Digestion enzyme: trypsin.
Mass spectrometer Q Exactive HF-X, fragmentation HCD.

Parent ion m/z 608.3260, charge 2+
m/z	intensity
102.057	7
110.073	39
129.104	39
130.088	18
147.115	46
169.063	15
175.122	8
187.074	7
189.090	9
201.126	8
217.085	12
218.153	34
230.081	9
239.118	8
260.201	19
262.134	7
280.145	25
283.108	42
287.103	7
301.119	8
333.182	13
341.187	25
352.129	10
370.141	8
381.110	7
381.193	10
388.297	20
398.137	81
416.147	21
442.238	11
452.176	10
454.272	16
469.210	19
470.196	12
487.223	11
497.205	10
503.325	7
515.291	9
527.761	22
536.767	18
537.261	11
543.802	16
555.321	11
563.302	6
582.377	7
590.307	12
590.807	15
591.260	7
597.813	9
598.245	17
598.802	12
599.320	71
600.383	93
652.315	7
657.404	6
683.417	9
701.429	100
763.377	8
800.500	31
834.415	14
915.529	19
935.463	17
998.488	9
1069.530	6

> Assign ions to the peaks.
147.115: y1
260.201: y2
388.297: y3
503.325: y4
600.383: y5
701.429: y6
800.500: y7
915.529: y8
515.291: y9++
543.802: y10++
187.074: b2
301.119: b3
416.147: b4
1069.530: b10
129.104: y1-H2O
130.088: y1-NH3
683.417: y6-H2O
169.063: b2-H2O
283.108: b3-H2O
398.137: b4-H2O
497.205: b5-H2O
102.057: a1
599.320: precursor-H2O++
201.126: int. VT
230.081: int. ND
287.103: int. GND
341.187: int. PDK
442.238: int. TPDK
454.272: int. PDKL

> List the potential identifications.
- EGNDVTPDKLK (99%)
Looks chimeric with: AAHTAAEMVDAK, 2+, precursor 607.81. Ions: y2 218.153, b3 280.145, y3 333.182, b4 381.193, b7 652.315, y7 763.377, y8 834.415, y9 935.463